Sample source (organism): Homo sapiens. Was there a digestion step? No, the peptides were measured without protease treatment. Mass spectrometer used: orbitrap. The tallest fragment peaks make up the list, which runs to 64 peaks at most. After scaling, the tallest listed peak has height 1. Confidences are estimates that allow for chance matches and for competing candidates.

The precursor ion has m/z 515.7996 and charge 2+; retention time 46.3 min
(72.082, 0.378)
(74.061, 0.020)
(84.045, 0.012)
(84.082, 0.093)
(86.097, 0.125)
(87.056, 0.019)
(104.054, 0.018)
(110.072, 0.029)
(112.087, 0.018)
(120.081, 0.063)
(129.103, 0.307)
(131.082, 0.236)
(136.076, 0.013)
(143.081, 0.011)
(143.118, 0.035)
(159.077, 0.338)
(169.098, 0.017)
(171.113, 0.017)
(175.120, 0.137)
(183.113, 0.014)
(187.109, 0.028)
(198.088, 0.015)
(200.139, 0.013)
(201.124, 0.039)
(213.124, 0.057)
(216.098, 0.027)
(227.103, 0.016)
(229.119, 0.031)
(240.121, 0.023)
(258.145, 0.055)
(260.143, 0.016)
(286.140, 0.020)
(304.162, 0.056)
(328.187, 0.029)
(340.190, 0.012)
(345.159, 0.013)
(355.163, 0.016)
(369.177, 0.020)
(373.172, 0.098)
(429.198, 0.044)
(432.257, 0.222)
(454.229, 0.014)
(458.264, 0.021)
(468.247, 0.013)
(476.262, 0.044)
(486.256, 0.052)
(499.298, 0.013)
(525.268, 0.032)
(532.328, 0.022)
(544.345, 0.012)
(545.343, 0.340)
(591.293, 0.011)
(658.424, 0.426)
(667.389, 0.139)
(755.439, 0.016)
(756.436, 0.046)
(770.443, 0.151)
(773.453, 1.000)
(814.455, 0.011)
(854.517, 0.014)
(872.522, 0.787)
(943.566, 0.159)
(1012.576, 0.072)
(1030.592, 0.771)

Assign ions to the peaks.
72.08 = immonium V | 84.05 = immonium E-H2O | 84.08 = immonium K-NH3 | 86.10 = immonium L/I | 112.09 = immonium R-NH3 | 131.08 = a2 | 143.12 = internal-AV-CO | 159.08 = b2 | 171.11 = internal-AV | 175.12 = y1 | 201.12 = internal-DL-CO | 229.12 = internal-DL | 258.15 = b3 | 286.14 = internal-AVD | 304.16 = y2 | 328.19 = internal-VDL | 355.16 = b4-H2O | 373.17 = b4 | 432.26 = y3 | 458.26 = a5 | 468.25 = b5-H2O | 486.26 = b5 | 545.34 = y4 | 658.42 = y5 | 755.44 = y6-H2O | 773.45 = y6 | 854.52 = y7-H2O | 872.52 = y7 | 943.57 = y8 | 1030.59 = precursor

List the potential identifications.
SAVDLIKER (very high)

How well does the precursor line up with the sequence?
The calculated m/z equals 515.7982; accordingly, the error equals +2.7 ppm.

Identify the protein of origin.
Mitochondrial fission regulator 1 (MTFR1, Q15390), residues 206 to 214.

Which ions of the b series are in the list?
b2, b3, b4 and b5.